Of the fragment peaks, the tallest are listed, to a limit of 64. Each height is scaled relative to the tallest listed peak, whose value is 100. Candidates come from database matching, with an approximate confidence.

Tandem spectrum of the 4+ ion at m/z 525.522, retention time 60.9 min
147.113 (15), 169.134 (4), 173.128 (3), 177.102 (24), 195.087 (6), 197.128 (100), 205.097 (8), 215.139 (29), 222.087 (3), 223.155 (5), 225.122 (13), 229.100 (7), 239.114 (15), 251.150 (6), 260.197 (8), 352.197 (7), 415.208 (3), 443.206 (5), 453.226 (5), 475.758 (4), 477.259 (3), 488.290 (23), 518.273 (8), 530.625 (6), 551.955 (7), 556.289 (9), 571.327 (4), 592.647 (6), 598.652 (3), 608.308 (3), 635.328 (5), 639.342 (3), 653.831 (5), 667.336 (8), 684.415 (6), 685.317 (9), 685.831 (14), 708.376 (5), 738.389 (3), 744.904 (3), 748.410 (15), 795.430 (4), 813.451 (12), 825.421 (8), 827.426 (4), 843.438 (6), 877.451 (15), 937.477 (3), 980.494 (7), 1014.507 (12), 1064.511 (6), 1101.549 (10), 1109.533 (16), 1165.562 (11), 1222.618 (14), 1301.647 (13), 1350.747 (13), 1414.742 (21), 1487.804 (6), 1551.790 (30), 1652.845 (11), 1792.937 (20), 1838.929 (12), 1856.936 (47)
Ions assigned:
147.113,y(1)
260.197,y(2)
488.290,y(4)
635.328,y(5)
748.410,y(6)
877.451,y(7)
1014.507,y(8)
1101.549,y(9)
1301.647,y(11)
1414.742,y(12)
1551.790,y(13)
1652.845,y(14)
1856.936,y(16)
1222.618,b(11)
571.327,y(5)-CH4SO
813.451,y(7)-CH4SO
1350.747,y(12)-CH4SO
1487.804,y(13)-CH4SO
1792.937,y(16)-CH4SO
1838.929,y(16)-H2O
225.122,b(2)-H2O
667.336,b(12)-H2O 2+
215.139,a(2)
177.102,internal GF-CO
205.097,internal GF
223.155,internal HI-CO
229.100,internal PM
239.114,internal TH
251.150,internal HI
352.197,internal THI
443.206,internal GFTH
Candidate peptides:
  EIGFTHISLSHELM(ox)PMIK: 99%
Modified residues: oxidation on M14
Molecular formula: C94H151N23O27S2
Intensity explained: 60%
Organism: Sordaria macrospora
Precursor neutral mass: 2098.059 Da
Stretches of unproven order: E1-I2, G3-F4, S8-L9, P15-M16

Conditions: organism=Sordaria macrospora. Sample conditions: strain: R19027 (wild type); genotype: wild type; genome: PRJNA391581; material: mycelium; time: 7 days; medium: BMM liquid medium; method: trypsin digestion, pH 8. Proteolysis: trypsin.